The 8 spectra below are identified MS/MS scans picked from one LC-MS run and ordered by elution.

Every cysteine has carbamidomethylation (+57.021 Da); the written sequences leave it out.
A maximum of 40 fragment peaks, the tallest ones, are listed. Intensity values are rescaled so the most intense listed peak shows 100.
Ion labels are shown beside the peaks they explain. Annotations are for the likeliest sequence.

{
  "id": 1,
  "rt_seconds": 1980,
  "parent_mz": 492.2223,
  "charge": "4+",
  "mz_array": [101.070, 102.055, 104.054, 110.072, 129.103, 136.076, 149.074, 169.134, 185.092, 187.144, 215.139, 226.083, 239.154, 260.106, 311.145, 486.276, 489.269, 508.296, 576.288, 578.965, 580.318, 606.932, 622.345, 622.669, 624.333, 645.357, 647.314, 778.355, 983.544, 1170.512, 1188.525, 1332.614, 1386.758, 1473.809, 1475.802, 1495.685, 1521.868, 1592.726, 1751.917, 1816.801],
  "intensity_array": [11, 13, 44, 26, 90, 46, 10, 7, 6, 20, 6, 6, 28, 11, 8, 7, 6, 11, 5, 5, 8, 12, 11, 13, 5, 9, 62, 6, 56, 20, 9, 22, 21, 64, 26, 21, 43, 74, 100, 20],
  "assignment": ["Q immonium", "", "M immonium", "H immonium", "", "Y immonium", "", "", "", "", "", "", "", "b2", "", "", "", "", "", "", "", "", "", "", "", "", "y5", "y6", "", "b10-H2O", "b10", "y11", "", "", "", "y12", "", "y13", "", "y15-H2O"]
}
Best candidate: MQNPYSRHSSMPRPDY
Certainty: fairly high, 90%
Elemental formula: C83H124N26O26S2; Explained intensity: 38%; Backbone bonds with an ion: 6 of 15; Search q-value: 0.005; Precursor neutral mass: 1964.860 Da

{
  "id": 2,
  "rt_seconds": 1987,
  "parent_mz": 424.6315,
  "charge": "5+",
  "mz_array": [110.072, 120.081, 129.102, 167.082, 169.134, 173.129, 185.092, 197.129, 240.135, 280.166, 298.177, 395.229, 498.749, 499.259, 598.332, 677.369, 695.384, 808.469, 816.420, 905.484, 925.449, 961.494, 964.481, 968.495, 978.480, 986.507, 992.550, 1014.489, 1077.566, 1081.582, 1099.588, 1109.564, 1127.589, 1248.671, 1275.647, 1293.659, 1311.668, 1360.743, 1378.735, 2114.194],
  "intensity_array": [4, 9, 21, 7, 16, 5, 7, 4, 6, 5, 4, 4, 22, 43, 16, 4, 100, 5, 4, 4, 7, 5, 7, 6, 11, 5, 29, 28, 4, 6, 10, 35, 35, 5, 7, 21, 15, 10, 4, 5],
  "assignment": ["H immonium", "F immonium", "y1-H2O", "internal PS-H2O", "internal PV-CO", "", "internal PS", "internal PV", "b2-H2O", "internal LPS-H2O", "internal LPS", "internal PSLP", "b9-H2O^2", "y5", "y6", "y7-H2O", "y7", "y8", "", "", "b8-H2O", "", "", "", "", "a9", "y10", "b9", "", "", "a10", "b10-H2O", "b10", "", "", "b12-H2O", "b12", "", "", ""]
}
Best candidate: EKKEGHFSALPSLPVGSHAK
Certainty: fairly high, 90%
Elemental formula: C95H151N27O28; Explained intensity: 85%; Backbone bonds with an ion: 6 of 19; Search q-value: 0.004; Precursor neutral mass: 2118.121 Da

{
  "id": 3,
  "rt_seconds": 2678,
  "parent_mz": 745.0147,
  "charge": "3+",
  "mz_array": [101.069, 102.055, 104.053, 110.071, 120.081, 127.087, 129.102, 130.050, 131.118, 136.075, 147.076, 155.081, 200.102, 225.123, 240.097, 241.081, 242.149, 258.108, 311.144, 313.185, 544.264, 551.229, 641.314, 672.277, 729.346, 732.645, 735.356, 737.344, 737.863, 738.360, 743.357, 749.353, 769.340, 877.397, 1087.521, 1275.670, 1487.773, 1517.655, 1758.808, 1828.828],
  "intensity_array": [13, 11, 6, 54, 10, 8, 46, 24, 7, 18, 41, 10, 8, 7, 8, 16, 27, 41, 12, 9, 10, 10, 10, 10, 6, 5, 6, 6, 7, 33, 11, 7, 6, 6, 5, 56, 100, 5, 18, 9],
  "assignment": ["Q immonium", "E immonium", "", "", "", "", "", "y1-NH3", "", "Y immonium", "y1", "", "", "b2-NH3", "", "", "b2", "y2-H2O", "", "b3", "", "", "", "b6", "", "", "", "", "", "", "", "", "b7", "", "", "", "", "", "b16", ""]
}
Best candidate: LQAEDDPLQAKAYEADAQEQ
Certainty: fairly high, 90%
Elemental formula: C94H145N25O38; Explained intensity: 32%; Backbone bonds with an ion: 6 of 19; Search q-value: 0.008; Precursor neutral mass: 2232.022 Da

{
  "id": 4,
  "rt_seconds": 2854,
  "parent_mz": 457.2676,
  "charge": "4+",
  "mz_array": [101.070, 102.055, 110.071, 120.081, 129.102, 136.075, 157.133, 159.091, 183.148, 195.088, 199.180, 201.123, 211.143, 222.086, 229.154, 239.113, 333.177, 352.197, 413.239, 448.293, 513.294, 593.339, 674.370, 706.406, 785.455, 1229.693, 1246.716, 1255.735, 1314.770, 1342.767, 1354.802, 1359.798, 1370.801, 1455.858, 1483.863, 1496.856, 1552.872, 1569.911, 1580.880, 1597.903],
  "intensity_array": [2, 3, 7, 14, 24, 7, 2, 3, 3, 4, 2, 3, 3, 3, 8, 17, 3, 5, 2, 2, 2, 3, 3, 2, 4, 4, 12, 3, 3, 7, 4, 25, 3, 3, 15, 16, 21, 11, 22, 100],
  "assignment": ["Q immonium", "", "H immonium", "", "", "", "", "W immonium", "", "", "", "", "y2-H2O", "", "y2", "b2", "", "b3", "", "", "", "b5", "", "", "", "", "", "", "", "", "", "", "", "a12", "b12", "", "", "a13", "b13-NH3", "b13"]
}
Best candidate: THILQWLKRVHANPL
Certainty: fairly high, 90%
Elemental formula: C85H136N26O19; Explained intensity: 52%; Backbone bonds with an ion: 5 of 14; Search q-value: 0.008; Precursor neutral mass: 1825.041 Da

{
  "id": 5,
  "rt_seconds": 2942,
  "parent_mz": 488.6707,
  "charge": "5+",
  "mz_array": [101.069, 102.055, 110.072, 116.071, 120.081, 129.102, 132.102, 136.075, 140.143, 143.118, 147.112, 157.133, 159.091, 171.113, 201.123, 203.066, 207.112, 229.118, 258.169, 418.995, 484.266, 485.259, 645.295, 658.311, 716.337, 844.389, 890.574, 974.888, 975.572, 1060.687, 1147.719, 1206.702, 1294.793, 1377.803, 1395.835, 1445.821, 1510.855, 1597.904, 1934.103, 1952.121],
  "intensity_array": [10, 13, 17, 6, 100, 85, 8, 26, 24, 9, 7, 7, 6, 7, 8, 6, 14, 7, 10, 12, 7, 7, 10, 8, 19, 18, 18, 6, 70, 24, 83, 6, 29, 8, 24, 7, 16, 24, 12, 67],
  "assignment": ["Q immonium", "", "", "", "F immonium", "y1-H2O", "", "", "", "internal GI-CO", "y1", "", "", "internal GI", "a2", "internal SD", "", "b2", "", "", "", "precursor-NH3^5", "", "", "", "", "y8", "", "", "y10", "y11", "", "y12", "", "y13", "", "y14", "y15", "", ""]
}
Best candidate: IDKTANQASDTFSGIGKKFGLLK
Certainty: fairly high, 90%
Elemental formula: C109H179N29O34; Explained intensity: 55%; Backbone bonds with an ion: 9 of 22; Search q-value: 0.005; Precursor neutral mass: 2438.317 Da

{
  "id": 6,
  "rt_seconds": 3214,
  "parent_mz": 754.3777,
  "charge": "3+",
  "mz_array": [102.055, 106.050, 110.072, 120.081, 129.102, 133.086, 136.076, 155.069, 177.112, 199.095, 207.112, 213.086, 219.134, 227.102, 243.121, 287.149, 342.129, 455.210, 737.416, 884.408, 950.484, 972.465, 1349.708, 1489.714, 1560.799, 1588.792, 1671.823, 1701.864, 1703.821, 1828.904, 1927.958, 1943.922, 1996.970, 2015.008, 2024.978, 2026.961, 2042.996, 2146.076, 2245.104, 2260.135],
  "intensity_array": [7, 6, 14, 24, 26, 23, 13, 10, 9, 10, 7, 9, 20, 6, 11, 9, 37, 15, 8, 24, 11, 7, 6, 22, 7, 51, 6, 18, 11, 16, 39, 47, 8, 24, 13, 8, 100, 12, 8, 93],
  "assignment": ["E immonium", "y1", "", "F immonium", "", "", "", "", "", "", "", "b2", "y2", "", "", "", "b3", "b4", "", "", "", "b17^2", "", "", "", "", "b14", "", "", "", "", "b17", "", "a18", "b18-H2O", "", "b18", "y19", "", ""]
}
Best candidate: DPELPDKNMFTINRNTGVIS
Certainty: fairly high, 90%
Elemental formula: C97H157N27O33S; Explained intensity: 41%; Backbone bonds with an ion: 8 of 19; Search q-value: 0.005; Precursor neutral mass: 2260.111 Da

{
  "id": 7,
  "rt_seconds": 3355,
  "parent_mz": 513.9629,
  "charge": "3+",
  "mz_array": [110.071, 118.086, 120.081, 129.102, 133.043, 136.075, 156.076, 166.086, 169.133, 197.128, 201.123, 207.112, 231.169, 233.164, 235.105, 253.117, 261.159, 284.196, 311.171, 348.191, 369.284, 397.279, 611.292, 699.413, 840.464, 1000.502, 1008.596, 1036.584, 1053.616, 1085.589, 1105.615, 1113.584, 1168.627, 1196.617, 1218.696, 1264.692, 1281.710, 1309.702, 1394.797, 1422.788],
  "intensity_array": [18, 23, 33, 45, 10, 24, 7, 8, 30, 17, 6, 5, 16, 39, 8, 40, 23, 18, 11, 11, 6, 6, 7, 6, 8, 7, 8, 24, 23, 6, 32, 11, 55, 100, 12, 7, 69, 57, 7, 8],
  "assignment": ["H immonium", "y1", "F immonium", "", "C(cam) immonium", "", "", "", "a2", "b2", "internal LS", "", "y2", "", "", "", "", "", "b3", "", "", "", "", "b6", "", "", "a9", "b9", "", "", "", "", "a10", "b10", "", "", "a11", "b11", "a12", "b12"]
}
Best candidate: PVNFKLLSHCLLV
Certainty: high, 99%
Elemental formula: C72H118N18O17S; Explained intensity: 59%; Backbone bonds with an ion: 7 of 12; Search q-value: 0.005; Precursor neutral mass: 1538.867 Da

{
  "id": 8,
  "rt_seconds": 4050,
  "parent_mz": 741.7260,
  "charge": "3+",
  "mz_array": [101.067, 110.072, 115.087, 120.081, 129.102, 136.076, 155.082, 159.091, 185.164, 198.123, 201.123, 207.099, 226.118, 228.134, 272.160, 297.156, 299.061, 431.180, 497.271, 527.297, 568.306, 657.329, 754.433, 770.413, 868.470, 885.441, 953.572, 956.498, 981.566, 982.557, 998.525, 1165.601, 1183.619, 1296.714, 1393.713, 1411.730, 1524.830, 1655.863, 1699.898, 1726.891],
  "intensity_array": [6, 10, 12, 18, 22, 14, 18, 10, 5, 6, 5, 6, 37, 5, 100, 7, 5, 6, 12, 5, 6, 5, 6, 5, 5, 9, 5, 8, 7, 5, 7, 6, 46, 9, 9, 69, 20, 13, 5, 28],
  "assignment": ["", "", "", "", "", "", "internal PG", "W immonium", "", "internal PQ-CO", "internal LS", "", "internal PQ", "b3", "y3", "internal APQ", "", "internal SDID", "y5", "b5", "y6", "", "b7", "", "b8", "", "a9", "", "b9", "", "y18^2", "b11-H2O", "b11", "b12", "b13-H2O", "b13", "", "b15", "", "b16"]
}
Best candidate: AGVWLARNLSDIDLMAPQPGV
Certainty: high, 99%
Elemental formula: C99H159N27O29S; Explained intensity: 74%; Backbone bonds with an ion: 11 of 20; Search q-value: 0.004; Precursor neutral mass: 2222.156 Da

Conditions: The sample is from Homo sapiens. The study asks whether the peptide hormone content of the human jejunum changes after total gastrectomy, which could explain the raised plasma GLP-1 and PYY seen after surgery. Jejunal biopsies taken at surgery were compared with endoscopic biopsies from the same site after surgery, using intact-peptide LC-MS/MS. Experimental condition: material: jejunum biopsy tissue; extract: peptides, guanidine HCl homogenate, acetonitrile precipitation, HLB solid phase extraction, reduced and alkylated. Undigested sample; no protease applied. For these measurements the instrument was Q Exactive.